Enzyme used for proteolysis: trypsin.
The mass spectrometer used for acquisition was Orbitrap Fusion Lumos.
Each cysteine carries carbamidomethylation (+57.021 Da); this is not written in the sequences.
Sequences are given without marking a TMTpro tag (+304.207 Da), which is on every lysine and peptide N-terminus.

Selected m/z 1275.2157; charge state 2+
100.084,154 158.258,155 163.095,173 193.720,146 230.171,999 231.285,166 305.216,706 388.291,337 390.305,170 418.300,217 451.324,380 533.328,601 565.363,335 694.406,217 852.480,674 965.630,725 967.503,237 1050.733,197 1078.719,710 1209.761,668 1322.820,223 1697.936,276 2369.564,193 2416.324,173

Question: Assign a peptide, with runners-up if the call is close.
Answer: IDKLMIEMDGTENK
Chance of being right: 0.99

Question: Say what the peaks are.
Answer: 451.324 -> y1 | 565.363 -> y2 | 694.406 -> y3 | 852.480 -> y5 | 967.503 -> y6 | 418.300 -> b1 | 533.328 -> b2 | 965.630 -> b3 | 1078.719 -> b4 | 1209.761 -> b5 | 1322.820 -> b6 | 1697.936 -> b9 | 390.305 -> a1 | 305.216 -> intact tag

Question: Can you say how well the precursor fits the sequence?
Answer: Error in ppm: +4.2 (calculated m/z 1275.2104).